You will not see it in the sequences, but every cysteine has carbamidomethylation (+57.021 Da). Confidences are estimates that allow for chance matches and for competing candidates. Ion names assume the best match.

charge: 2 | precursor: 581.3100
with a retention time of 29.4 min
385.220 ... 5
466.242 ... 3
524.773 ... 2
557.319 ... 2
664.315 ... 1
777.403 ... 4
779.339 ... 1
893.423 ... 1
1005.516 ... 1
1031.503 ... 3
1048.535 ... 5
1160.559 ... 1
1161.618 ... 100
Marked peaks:
777.40	y(7)
1005.52	y(9)
385.22	b(3)
1161.62	prec
Rank 1: RLDT(-h2o)GHPEVR, 0.35 or none of these, 0.65

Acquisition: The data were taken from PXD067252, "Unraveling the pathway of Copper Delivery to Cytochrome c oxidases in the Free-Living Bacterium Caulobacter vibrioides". Species sampled: Caulobacter vibrioides NA1000. Experimental condition: strain: NA1000; material: whole cells. The peptides come from proteins digested with trypsin. The peptides were measured on timsTOF Pro.